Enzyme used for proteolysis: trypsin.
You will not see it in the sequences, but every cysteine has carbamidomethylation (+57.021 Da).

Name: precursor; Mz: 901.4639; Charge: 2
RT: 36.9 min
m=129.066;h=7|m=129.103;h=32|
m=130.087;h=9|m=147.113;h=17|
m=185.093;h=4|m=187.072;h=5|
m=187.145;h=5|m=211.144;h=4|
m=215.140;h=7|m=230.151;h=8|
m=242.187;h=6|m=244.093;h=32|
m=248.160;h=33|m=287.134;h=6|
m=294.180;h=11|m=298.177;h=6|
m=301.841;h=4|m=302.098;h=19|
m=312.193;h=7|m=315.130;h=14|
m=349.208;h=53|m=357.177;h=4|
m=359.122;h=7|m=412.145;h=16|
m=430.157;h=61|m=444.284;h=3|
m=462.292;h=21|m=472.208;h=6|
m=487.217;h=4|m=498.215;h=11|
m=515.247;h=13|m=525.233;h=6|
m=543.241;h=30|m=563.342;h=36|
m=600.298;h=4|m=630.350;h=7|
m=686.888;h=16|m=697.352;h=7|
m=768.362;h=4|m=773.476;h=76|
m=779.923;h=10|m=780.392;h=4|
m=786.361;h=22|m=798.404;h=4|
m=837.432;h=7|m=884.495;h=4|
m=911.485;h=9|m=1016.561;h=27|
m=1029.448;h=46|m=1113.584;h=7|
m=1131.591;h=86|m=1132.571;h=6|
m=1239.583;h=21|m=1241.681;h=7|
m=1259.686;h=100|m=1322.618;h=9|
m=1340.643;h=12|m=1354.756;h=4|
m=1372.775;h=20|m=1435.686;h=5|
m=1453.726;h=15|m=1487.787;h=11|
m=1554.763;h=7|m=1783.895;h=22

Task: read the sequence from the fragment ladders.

With a charge of 2+, the precursor at m/z 901.4639 amounts to 1800.913 Da as a neutral molecule.

y series, reading in from the C-terminus, initial value water plus a proton (19.018):
y1 147.113: +128.095 = K
y2 248.160: +101.047 = T
y3 349.208: +101.048 = T
y4 462.292: +113.084 = L/I
y5 563.342: +101.050 = T
y7 773.476: +210.134 = a gap (could be L/I + P, in either order)
y9 1016.561: +243.085 = a gap (could be D + Q, or E + N, or G + W, in either order)
y10 1131.591: +115.030 = D
y11 1259.686: +128.095 = K
y12 1372.775: +113.089 = L/I
y13 1487.787: +115.012 = D
MH+ exceeds the last y ion by 314.13, corresponding to a gap (could be Q + W, in either order)

b ions in order from the N-terminus, measured from a proton (1.007):
b(n) 129.066: +128.059 = a gap (could be Q, or A + G, in either order)
b(n) 244.093: +115.027 = D
b(n) 315.130: +71.037 = A
b(n) 430.157: +115.027 = D
b(n) 543.241: +113.084 = L/I
b(n) 786.361: +243.120 = a gap (could be D + K, or G + W, or R + S, in either order)
b(n) 1029.448: +243.087 = a gap (could be D + Q, or E + N, or G + W, in either order)
b(n) 1239.583: +210.135 = a gap (could be L/I + P, in either order)
b(n) 1340.643: +101.060 = T
b(n) 1453.726: +113.083 = L/I
b(n) 1554.763: +101.037 = T
From the last b ion to the whole peptide (MH+, less water): 229.15 = a gap (could be K + T, in either order)

Together the steps give <128.059>DADLKD<243.087><210.135>TLTTK, with each open stretch written as its mass. Each L may be isoleucine.

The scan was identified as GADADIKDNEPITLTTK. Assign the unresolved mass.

128.059 Da is GA, whose residues add up to 128.059.
243.087 Da is NE, whose residues add up to 243.086.
210.135 Da is PI, whose residues add up to 210.137.
Total: 1800.911 Da calculated, 1800.913 Da from the precursor.

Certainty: 0.99
Peaks accounted for:
129.066	b2
129.103	y1-H2O
130.087	y1-NH3
147.113	y1
187.072	AD internal
187.145	IT-CO internal
211.144	PI internal
215.140	IT internal
230.151	y2-H2O
242.187	IK internal
244.093	b3
248.160	y2
287.134	a4
294.180	PIT-H2O internal
302.098	DAD internal
312.193	PIT internal
315.130	b4
349.208	y3
359.122	DNE internal
412.145	b5-H2O
430.157	b5
444.284	y4-H2O
462.292	y4
487.217	KDNE internal
515.247	a6
525.233	b6-H2O
543.241	b6
563.342	y5
630.350	y11++
686.888	y12++
773.476	y7
779.923	y14++
786.361	b8
837.432	y15++
1016.561	y9
1029.448	b10
1113.584	y10-H2O
1131.591	y10
1239.583	b12
1241.681	y11-H2O
1259.686	y11
1322.618	b13-H2O
1340.643	b13
1354.756	y12-H2O
1372.775	y12
1453.726	b14
1487.787	y13
1554.763	b15